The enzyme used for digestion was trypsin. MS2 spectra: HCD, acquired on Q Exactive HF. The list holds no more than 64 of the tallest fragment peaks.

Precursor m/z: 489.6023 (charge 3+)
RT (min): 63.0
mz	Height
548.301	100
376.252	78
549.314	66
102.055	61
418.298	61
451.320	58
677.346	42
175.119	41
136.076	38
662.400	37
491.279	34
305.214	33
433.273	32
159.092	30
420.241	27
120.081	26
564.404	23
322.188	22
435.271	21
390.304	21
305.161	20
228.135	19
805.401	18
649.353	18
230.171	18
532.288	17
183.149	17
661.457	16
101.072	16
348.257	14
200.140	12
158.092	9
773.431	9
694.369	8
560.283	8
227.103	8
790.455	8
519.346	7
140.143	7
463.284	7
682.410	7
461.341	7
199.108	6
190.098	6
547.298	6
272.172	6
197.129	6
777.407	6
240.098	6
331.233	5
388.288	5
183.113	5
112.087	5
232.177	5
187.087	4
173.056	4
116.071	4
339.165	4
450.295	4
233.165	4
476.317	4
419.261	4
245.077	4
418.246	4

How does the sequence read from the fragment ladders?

Given a precursor m/z of 489.6023 and a charge of 3+, the neutral mass equals 1465.785 Da.

y-ion ladder, read starting at the C-terminus, from H2O plus a proton (19.018):
y1 175.119: +156.101 = R
y2 322.188: +147.069 = F
y3 435.271: +113.083 = L/I
y4 549.314: +114.043 = N
y5 662.400: +113.086 = L/I
y6 790.455: +128.055 = Q
From the last y ion to the whole peptide (MH+): 676.34 = unidentified residues

b series, read from the N-terminus, beginning at a proton (1.007):
b1 376.252: +375.245 = A with the terminal +304.21
b2 433.273: +57.021 = G
b3 548.301: +115.028 = D
b4 677.346: +129.045 = E
b5 805.401: +128.055 = Q

The peptide in the match is [TMTpro]-AGDEQLNLFR, at 1465.785 Da by calculation. The masses do not tell L from I, so that choice is not read from the ladders.

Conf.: 0.99
Fragment matches: 548.301 b3, 376.252 b1, 549.314 y4, 102.055 imm(E), 677.346 b4, 175.119 y1, 662.400 y5, 305.214 cleaved tag, 433.273 b2, 120.081 imm(F), 322.188 y2, 435.271 y3, 305.161 y2-NH3, 228.135 LN internal, 805.401 b5, 532.288 y4-NH3, 101.072 imm(Q), 348.257 a1, 200.140 LN-CO internal, 158.092 y1-NH3, 773.431 y6-NH3, 790.455 y6, 777.407 a5, 112.087 imm(R-NH3), 173.056 GD internal, 245.077 DE internal, 418.246 y3-NH3